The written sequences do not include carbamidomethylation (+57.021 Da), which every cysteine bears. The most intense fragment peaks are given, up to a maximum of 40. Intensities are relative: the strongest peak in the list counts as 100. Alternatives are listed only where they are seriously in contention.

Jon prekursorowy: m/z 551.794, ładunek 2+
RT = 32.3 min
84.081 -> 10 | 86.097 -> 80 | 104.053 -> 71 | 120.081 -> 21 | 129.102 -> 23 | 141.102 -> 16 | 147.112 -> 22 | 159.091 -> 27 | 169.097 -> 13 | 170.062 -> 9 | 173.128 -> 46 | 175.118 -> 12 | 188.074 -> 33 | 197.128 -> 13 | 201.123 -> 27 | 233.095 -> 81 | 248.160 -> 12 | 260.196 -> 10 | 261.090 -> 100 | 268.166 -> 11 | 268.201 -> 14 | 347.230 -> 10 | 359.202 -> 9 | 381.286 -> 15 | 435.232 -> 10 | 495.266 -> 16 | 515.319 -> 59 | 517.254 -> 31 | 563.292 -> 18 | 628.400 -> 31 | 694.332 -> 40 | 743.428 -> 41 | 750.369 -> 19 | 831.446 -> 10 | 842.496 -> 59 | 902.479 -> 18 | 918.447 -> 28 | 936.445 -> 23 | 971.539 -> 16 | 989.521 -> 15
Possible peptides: {"MEVDLPAVTK": "high, 99%"}
Intensity explained: 65%; Backbone bonds with an ion: 8 of 9; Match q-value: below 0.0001
Fragment matches:
- y1+, 147.112
- y2+, 248.160
- y3+, 347.230
- y5+, 515.319
- y6+, 628.400
- y7+, 743.428
- y8+, 842.496
- y9+, 971.539
- b2+, 261.090
- y1-H2O+, 129.102
- a2+, 233.095
- int PA-CO, 141.102
- int PA, 169.097
- int VT-CO, 173.128
- int VT, 201.123
- int PAV, 268.166
- imm K-NH3, 84.081
- imm L/I, 86.097
- imm M, 104.053

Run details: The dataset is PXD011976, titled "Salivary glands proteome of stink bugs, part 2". Derived from Nezara viridula. Conditions of this sample: material: salivary glands; sex and stage: mature female; extract: soluble protein extract, trypsin digest. Protease for the digest: trypsin. The mass spectrometer used for acquisition was Q Exactive Plus.